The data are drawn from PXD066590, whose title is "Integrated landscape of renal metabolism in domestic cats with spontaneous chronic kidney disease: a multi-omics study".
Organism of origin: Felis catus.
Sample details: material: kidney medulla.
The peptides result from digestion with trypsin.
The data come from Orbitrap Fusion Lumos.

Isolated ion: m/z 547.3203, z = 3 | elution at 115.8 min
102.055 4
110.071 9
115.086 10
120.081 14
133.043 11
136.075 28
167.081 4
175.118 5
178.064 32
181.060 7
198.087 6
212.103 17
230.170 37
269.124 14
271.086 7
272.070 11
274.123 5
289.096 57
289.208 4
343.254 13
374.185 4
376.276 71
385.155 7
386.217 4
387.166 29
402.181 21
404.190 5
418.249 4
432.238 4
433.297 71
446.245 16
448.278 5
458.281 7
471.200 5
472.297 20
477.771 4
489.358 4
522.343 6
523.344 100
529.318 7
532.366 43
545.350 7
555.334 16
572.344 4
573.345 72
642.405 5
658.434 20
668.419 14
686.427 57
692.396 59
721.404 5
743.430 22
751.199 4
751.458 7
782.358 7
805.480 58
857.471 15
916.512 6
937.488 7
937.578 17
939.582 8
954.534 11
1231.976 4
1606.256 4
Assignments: 523.344 [y2], 573.345 [b3], 376.276 [y1], 686.427 [b4], 230.170 [whole tag], 136.075 [imm(Y)], 743.430 [y4], 472.297 [b2], 658.434 [a4], 212.103 [int. PN], 555.334 [b3-H2O], 857.471 [y5], 120.081 [imm(F)], 668.419 [b4-H2O], 269.124 [int. PNG], 343.254 [b1], 545.350 [a3], 102.055 [imm(E)], 477.771 [y6(2+)]
Peptide call: [+229.1629]-IETIPNGYFK[+229.1629] [99%]
Mods: a TMT 6/10/11-plex tag on the N-terminus and a TMT 6/10/11-plex tag on K10; Molecular formula: C72[13C]8H124N14[15N]2O20; Calculated monoisotopic mass: 1638.9387 Da; Precursor mass error: +0.2 ppm; Matched intensity: 47%; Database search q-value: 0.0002; Order taken from the database: G7-Y8